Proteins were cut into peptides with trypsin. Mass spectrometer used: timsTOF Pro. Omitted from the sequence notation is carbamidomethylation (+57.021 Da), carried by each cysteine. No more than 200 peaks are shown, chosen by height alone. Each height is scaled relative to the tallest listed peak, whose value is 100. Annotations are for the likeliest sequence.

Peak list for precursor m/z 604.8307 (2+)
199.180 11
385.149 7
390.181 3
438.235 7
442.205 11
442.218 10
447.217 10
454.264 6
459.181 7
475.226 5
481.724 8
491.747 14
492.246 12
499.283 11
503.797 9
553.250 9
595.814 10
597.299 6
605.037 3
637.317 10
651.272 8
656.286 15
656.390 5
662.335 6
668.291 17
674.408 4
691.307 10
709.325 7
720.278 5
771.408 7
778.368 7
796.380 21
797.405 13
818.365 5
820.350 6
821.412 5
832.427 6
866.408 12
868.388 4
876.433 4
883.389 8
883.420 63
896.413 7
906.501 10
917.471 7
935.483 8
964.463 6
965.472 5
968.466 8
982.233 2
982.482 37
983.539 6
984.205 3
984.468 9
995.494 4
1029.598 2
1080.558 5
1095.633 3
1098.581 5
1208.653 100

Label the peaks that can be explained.
438.235 is y3 | 668.291 is y5 | 796.380 is y6 | 883.420 is y7 | 442.205 is y7^2 | 982.482 is y8 | 491.747 is y8^2 | 656.390 is b6 | 651.272 is y5-NH3 | 778.368 is y6-H2O | 390.181 is y6-NH3^2 | 964.463 is y8-H2O | 917.471 is b8-NH3 | 199.180 is a2 | 595.814 is precursor-H2O^2 | 1208.653 is precursor | 492.246 is y8^2 13C | 965.472 is y8-H2O 13C

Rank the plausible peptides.
#1 ILVSKDDYQK (almost certain)

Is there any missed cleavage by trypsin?
1, on the C-terminal side of K5.

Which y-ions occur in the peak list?
y3, y5, y6, y7 and y8.

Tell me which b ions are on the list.
b6.

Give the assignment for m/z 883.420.
The ion y7 accounts for m/z 883.420: the last 7 residues (SKDDYQK), charge 1+.